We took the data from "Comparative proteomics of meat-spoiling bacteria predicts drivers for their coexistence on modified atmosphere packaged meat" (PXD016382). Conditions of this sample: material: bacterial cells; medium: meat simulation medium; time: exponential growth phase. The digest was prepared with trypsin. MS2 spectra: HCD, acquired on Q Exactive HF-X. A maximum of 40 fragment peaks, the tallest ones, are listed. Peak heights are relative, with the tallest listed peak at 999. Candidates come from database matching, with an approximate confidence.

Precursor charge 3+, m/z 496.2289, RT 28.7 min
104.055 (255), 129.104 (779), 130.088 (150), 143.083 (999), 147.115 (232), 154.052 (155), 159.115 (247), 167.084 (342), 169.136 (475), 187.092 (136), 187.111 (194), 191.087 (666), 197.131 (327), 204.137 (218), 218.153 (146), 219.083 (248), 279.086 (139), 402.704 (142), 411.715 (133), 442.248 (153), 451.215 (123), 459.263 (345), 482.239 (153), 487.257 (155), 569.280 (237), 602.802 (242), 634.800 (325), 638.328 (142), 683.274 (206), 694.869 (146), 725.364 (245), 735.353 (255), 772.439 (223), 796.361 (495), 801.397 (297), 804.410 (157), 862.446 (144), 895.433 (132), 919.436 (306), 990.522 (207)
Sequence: SMMM[Oxidation]SMGQKPSQK
Conf.: 0.85
Other possibilities: SMMMSM[Oxidation]GQKPSQK 0.10
The doubt is over which residue is modified.
Precursor mass error: +13.5 ppm | Observed mass: 1485.665 Da
Fragment ions, taking the likeliest candidate: 104.055 immonium M, 129.104 y1-H2O, 130.088 y1-NH3, 147.115 y1, 191.087 a2, 219.083 b2, 459.263 y4, 569.280 y10²⁺, 602.802 y11-CH4SO²⁺, 634.800 y11²⁺, 772.439 y7, 990.522 y9